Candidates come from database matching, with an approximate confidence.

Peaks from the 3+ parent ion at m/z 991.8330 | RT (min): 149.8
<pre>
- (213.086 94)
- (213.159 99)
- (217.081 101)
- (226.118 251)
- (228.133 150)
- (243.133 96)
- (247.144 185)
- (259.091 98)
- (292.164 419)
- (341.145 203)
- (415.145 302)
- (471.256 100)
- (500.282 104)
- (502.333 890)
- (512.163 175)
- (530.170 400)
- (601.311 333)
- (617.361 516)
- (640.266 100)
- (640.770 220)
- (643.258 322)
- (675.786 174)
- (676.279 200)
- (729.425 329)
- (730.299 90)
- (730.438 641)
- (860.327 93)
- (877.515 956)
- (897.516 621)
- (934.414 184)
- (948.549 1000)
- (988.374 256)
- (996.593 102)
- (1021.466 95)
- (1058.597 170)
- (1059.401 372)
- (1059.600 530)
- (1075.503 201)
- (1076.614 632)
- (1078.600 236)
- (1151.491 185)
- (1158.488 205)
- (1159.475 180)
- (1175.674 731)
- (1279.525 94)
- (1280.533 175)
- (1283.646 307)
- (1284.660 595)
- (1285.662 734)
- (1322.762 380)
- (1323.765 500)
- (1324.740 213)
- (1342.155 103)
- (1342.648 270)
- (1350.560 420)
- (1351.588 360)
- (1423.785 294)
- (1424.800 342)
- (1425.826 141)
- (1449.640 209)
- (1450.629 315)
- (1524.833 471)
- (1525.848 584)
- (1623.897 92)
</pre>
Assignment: YKPDSDDLSEEAVTTFVQAFLDGK[Carbamidomethyl]LK (65%) / YKPDSDDLSEEAVTTFVQAFLDGKLK[Carbamidomethyl] (5%)
Observed mass: 2972.477 Da
Peak identities under the best match: y8 (948.549), y7 (877.515), y4 (502.333), y10 (1175.674), y6 (730.438), y9 (1076.614), y13 M+1 (1525.848), y5 (617.361), y11 M+1 (1323.765), y13 (1524.833), b12 (1350.560), b2 (292.164), internal-PDSDD (530.170), y11 (1322.762), y12 M+1 (1424.800), internal-PDSDDL (643.258), internal-PDSD (415.145), y12 (1423.785), b13 (1449.640), internal-FV (247.144), b8 (934.414), b12^2 (675.786), y9-H2O (1058.597), internal-VQ (228.133), internal-SE (217.081), internal-LDGK[Carbamidomethyl] (471.256), b11^2 (640.266), internal-EE (259.091), internal-PD (213.086), b11 (1279.525), y14 (1623.897)

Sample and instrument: The biological source of the sample is Mytilus edulis. Proteolysis: trypsin. The data come from Q Exactive.